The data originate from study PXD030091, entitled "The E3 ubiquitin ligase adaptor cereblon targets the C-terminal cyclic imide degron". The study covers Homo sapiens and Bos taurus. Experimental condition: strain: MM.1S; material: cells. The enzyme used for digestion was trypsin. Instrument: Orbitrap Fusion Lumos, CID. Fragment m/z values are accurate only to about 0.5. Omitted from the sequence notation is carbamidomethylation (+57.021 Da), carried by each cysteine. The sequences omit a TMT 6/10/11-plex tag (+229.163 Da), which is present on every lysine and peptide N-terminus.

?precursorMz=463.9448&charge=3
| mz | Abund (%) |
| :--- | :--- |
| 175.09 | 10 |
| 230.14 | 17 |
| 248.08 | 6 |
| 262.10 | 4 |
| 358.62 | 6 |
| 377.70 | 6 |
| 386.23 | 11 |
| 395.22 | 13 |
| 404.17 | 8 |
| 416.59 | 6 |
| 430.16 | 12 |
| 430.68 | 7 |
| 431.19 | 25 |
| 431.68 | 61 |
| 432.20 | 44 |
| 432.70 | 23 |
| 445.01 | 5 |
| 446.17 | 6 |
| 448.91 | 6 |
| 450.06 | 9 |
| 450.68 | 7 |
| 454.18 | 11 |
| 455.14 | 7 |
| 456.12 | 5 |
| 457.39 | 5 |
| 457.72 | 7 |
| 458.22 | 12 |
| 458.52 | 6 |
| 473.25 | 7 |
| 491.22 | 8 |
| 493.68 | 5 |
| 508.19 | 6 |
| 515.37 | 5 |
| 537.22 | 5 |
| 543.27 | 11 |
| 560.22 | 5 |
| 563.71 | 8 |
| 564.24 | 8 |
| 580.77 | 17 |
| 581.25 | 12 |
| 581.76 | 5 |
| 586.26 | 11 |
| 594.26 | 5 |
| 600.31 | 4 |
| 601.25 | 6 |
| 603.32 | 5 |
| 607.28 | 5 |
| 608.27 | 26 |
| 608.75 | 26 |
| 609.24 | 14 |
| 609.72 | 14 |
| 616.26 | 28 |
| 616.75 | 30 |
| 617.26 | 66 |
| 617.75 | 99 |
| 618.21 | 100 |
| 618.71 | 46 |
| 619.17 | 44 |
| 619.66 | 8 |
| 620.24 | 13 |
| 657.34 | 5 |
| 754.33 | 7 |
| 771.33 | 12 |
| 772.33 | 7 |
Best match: SSSQPAAKR
Certainty: almost certain
Other contenders: none
Molecular formula: C53[13C]8H106N16[15N]2O18 | Calculated mass: 1388.8142 Da | Cleavages seen: 6 of 8 | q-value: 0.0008 | Observed mass: 1388.813 Da
Peak identities: y1+ (175.09), y5++ or b2-H2O+ (386.23), b2+ (404.17), b7++ (430.16), parent-H2O+++ (458.22), b3-H2O+ (473.25), b3+ (491.22), y2-NH3+ (515.37), y3+ (603.32), b8++ (608.27), y5+ (771.33), y5+ 13C (772.33)